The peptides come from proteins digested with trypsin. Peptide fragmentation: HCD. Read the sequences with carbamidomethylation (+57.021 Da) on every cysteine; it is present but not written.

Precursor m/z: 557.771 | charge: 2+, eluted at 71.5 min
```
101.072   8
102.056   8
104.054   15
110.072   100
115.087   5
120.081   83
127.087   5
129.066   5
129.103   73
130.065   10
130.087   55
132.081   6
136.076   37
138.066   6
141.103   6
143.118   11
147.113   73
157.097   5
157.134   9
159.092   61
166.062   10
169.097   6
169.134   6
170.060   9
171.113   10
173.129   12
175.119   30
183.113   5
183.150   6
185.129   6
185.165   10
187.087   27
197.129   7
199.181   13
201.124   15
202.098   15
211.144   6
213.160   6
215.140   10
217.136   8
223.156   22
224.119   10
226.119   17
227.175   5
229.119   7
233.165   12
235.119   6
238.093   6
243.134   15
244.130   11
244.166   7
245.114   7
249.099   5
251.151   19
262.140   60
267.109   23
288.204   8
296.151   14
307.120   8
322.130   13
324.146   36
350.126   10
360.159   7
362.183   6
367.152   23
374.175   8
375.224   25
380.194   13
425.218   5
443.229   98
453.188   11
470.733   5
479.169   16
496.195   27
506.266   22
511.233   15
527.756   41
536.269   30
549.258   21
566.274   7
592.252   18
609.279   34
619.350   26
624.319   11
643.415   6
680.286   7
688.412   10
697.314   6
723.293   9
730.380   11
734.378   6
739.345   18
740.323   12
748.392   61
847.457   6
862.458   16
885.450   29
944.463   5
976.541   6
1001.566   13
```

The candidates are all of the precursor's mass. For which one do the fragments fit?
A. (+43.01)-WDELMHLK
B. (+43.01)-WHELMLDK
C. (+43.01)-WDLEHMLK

Answer: B ((+43.01)-WHELMLDK).

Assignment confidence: 99%
Marked peaks: immonium E 102.056; immonium M 104.054; immonium H 110.072; y1-H2O+ 129.103; y1-NH3+ 130.087; y1+ 147.113; immonium W 159.092; internal LD-CO 201.124; a1+ 202.098; internal EL-CO 215.140; internal LD 229.119; internal EL 243.134; y2-H2O+ 244.130; y2-NH3+ 245.114; internal HE-H2O 249.099; y2+ 262.140; internal HE 267.109; internal MLD 360.159; internal HEL-H2O 362.183; b2+ 367.152; internal ELM 374.175; y3+ 375.224; internal HEL 380.194; y7++ 443.229; b3+ 496.195; y4+ 506.266; internal HELM 511.233; precursor-NH3++ 549.258; b4+ 609.279; y5+ 619.350; y6-H2O+ 730.380; b5+ 740.323; y6+ 748.392; y7+ 885.450